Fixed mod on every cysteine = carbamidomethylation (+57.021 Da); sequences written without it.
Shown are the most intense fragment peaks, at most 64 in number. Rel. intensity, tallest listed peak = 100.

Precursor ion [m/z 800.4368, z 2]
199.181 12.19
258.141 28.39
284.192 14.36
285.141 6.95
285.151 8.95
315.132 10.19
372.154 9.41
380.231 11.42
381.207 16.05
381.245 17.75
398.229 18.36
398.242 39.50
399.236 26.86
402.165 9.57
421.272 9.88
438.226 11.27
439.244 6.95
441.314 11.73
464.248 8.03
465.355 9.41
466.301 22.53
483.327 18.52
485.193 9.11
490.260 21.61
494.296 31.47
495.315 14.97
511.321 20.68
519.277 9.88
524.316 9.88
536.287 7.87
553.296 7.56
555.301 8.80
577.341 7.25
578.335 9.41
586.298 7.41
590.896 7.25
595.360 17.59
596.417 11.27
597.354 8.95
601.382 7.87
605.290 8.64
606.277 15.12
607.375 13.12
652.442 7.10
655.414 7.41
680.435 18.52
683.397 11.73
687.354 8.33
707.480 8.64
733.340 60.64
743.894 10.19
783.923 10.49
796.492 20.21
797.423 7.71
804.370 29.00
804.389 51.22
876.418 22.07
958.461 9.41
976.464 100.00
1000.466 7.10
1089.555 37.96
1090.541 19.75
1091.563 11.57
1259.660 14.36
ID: LLNGLLTAAGADSAGQK
Probability correct: 0.99
Molecular formula: C68H118N20O24; Calculated mass: 1598.8628 Da; Matched intensity: 51%; Protein's organism: Caulobacter vibrioides; Order taken from the database: T7-A8, G10-A11, S13-K17
Matched peaks:
y11 976.46
y8 733.34
y9 804.39
b4 398.24
y12 1089.56
b5-NH3 494.30
y2-NH3 258.14
y5 490.26
b5 511.32
b8 796.49
a5 483.33
b4-NH3 381.21
y14 1259.66
b6-NH3 607.38
a2 199.18
b4-H2O 380.23
AGAD internal 315.13
y16++ 743.89
y11-H2O 958.46
y6 605.29
y15++ 687.35

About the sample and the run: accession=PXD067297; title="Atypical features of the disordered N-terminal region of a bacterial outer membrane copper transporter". Species sampled: Caulobacter vibrioides NA1000. Sample details: strain: NA1000; medium: PYE. Proteolytic enzyme: trypsin. Acquisition instrument: timsTOF Pro.